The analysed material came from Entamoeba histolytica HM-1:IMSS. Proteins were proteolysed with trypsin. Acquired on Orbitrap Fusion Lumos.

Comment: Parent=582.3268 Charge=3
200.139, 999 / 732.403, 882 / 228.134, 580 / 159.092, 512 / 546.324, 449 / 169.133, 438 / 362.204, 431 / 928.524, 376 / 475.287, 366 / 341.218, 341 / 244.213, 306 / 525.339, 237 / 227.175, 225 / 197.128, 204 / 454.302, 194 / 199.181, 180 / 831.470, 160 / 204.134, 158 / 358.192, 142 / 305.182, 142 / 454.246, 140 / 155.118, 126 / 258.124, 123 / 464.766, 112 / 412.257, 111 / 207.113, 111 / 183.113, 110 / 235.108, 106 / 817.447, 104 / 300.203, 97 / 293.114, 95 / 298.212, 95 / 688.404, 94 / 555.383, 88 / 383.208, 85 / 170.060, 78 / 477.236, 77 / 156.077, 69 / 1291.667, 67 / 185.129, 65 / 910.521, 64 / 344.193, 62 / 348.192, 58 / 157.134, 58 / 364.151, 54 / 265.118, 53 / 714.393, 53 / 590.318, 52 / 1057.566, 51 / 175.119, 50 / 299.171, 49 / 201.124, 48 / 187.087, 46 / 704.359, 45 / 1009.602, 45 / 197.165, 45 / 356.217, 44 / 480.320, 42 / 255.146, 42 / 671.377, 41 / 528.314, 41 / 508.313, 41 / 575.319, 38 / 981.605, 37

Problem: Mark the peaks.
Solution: 204.13 is y2 +GK, 305.18 is y3 +T, 362.20 is y4 +G, 475.29 is y5 +I, 546.32 is y6 +A, 732.40 is y7 +W, 831.47 is y8 +V, 928.52 is y9 +P, 464.77 is y9++, 1057.57 is y10 +E, 1291.67 is y12 +AY, 228.13 is b2 +NI, 341.22 is b3 +I, 454.30 is b4 +L, 525.34 is b5 +A, 688.40 is b6 +Y, 817.45 is b7 +E, 344.19 is y4-H2O, 528.31 is y6-H2O, 714.39 is y7-H2O, 358.19 is y7-NH3++, 910.52 is y9-H2O, 508.31 is b5-NH3, 671.38 is b6-NH3, 200.14 is a2, 157.13 is int LA-CO, 169.13 is int PV-CO, 185.13 is int LA, 197.13 is int PV, 199.18 is int II-CO, 207.11 is int AY-CO, 227.18 is int II, 235.11 is int AY, 258.12 is int WA, 265.12 is int YE-CO, 293.11 is int YE, 298.21 is int ILA, 348.19 is int LAY, 364.15 is int AYE, 383.21 is int PVW, 454.25 is int PVWA, 477.24 is int LAYE, 159.09 is W immonium

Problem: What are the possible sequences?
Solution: NIILAYEPVWAIGTGK
Chance of being right: 0.99

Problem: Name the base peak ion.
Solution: What appears at m/z 200.139 is a2, namely the first 2 residues (NI), charge 1+, minus CO.